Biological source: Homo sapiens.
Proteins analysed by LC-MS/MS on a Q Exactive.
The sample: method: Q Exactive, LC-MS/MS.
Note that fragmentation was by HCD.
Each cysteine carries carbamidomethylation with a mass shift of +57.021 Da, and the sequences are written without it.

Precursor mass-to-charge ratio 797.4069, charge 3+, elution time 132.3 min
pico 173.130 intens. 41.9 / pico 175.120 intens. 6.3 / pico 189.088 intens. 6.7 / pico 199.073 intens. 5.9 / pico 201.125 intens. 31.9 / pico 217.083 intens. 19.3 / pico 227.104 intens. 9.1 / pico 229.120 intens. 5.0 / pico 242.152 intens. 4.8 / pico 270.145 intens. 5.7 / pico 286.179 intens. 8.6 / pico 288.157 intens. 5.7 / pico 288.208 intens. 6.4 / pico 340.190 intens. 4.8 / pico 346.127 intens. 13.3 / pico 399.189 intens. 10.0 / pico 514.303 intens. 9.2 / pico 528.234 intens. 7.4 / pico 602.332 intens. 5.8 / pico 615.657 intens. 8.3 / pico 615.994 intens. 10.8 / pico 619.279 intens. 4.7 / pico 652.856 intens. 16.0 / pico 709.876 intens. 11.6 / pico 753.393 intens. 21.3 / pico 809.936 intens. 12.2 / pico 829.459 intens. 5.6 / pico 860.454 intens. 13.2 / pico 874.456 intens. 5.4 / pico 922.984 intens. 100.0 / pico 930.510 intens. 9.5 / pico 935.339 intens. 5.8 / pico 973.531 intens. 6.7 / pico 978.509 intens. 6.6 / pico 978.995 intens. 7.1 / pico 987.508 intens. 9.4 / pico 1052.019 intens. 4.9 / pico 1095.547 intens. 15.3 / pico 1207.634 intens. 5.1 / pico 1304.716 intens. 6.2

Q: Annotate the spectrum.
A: 173.130 -> a2, 175.120 -> y1, 189.088 -> TS internal, 199.073 -> SE-H2O internal, 201.125 -> b2, 217.083 -> SE internal, 227.104 -> EP internal, 270.145 -> b3-H2O, 288.157 -> b3, 288.208 -> y2, 340.190 -> PEL internal, 346.127 -> SEE internal, 399.189 -> b4-H2O, 514.303 -> y4, 528.234 -> b5-H2O, 652.856 -> y12 2+, 709.876 -> y14 2+, 753.393 -> y15 2+, 809.936 -> y16 2+, 860.454 -> y8, 874.456 -> y17 2+, 922.984 -> y18 2+, 973.531 -> y9, 978.509 -> y19-H2O 2+, 978.995 -> y19-NH3 2+, 987.508 -> y19 2+, 1052.019 -> y20 2+, 1095.547 -> y21 2+, 1304.716 -> y12

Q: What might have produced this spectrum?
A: SLSEEPELSGGPPHITSSAPELR
ID confidence: very strong